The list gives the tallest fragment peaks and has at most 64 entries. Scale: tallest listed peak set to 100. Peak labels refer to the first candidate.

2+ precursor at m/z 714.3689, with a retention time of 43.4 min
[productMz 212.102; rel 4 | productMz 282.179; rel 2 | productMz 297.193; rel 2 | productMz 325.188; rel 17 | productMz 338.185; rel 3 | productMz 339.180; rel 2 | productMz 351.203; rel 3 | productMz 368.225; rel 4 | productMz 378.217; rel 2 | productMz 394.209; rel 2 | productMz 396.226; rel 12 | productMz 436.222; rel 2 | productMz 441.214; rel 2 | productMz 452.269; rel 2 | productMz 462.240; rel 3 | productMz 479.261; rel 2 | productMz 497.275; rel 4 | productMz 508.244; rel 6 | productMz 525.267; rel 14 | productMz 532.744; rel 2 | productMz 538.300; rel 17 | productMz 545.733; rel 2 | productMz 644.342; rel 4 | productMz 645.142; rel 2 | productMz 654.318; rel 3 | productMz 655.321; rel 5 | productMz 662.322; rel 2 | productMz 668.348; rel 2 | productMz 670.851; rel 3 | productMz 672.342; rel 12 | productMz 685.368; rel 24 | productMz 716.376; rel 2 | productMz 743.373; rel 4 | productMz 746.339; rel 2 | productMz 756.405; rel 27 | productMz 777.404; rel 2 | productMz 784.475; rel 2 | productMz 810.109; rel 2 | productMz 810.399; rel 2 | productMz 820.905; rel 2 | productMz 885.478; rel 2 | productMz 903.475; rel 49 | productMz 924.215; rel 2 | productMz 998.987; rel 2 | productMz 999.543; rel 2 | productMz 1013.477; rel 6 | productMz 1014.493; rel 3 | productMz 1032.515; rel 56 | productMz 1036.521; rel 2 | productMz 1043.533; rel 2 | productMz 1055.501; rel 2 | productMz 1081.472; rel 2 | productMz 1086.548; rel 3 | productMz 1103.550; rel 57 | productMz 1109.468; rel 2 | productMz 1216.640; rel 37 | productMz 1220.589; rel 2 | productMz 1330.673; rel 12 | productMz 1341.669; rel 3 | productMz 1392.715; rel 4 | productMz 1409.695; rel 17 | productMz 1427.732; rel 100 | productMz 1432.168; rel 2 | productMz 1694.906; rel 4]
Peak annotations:
y2 +YR 338.185
y4 +SL 538.300
y5 +F 685.368
y6 +A 756.405
y7 +F 903.475
y8 +E 1032.515
y9 +A 1103.550
y10 +L 1216.640
y11 +N 1330.673
b2 +PN 212.102
b3 +L 325.188
b4 +A 396.226
b5 +E 525.267
b6 +F 672.342
b7 +A 743.373
y5-NH3 668.348
b4-H2O 378.217
b5-NH3 508.244
a3 297.193
a5 497.275
a6 644.342
precursor 1427.732
Sequences that fit:
- PNLAEFAFSLYR (99%)
Modified residues: none
Mass error: -0.9 ppm
Taxon: Homo sapiens
Measured neutral mass: 1426.723 Da
Cleavage: one end was not made by the enzyme

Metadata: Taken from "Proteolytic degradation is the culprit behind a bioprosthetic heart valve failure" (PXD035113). Sample origin: Homo sapiens. Peptides were produced with trypsin as the protease. MS instrument: maXis.